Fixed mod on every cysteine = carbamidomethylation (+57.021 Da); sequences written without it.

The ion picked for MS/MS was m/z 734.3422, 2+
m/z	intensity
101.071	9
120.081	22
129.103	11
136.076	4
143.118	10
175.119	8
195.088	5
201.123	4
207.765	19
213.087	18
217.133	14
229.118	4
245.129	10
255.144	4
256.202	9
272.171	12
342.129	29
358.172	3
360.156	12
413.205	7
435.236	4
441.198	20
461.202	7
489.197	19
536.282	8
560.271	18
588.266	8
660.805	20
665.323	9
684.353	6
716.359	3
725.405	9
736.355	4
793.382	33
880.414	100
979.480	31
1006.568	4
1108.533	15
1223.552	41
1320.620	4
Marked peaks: y(1) 175.119, y(2) 272.171, y(3) 435.236, y(4) 536.282, y(5) 665.323, y(6) 736.355, y(7) 793.382, y(8) 880.414, y(9) 979.480, y(10) 1108.533, y(11) 1223.552, y(12) 1320.620, y(12)²⁺ 660.805, b(2) 245.129, b(3) 360.156, b(4) 489.197, b(5) 588.266, y(2)-NH3 255.144, a(2) 217.133, a(4) 461.202, a(5) 560.271, internal EV-CO 201.123, internal PD 213.087, internal EV 229.118, internal PDE 342.129, internal PDEV 441.198, immonium F 120.081, immonium Y 136.076
Peptide matches:
1. FPDEVSGAETYPR (prob. 0.99)
Mods: none; Formula: C65H94N16O23; Theoretical neutral mass: 1466.6678 Da; Precursor error: +1.4 ppm; Intensity explained: 84%; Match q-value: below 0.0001; From protein: Peptidyl-prolyl cis-trans isomerase (RAM_10325, A0A9R0NTZ7); Residues: 104-116; Protein's organism: Amycolatopsis mediterranei; Order not shown by the fragments: none

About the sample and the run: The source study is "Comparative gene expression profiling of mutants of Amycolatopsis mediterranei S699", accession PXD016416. Sample origin: Amycolatopsis mediterranei S699. The sample: material: cells. For digestion, trypsin was used. The instrument was Q Exactive.